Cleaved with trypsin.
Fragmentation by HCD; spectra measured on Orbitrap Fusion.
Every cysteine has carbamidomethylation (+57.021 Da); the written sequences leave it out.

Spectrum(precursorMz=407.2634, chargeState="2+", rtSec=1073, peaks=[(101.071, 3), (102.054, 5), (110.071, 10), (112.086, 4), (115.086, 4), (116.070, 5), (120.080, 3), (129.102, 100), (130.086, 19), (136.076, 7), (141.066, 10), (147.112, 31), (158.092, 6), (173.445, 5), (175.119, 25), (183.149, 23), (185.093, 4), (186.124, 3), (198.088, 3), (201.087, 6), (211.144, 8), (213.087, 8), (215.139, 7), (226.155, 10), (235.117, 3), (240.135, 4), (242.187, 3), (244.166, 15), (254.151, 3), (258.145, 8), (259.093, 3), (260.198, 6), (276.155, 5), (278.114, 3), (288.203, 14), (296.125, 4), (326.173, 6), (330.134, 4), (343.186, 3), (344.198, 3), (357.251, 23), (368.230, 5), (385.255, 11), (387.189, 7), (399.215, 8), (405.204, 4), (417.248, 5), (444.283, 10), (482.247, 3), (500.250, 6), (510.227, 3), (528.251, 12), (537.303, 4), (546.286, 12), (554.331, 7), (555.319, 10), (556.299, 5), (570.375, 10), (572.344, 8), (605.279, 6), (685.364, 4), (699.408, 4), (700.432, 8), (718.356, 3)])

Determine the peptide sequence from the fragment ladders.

A precursor at m/z 407.2634 with charge 2+ means a neutral mass of 812.512 Da.

y ions: C-terminus first, starting mass water plus a proton (19.018):
y1 147.112: +128.094 = K
y2 260.198: +113.086 = L/I
y3 357.251: +97.053 = P
y4 444.283: +87.032 = S
y5 572.344: +128.061 = Q
y6 700.432: +128.088 = K
From the last y ion up to MH+: 113.09 = L/I

b series | from N-terminus | start H+ (1.007):
b2 242.187: +241.180 = a gap consistent with K + L/I
b ion 554.331: +312.144 = an open gap
Last b ion to whole peptide (MH+, less water): 241.18 = a gap consistent with K + L/I

The matched peptide reads LKQSPLK and has a calculated mass of 812.512 Da. Note that the steps do not separate L from I.

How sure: 99%
Identified fragments: [(101.071, "Imm-Q"), (129.102, "y1-H2O"), (130.086, "y1-NH3"), (147.112, "y1"), (242.187, "b2"), (260.198, "y2"), (357.251, "y3"), (444.283, "y4"), (537.303, "b5-NH3"), (554.331, "b5"), (555.319, "y5-NH3"), (572.344, "y5"), (700.432, "y6")]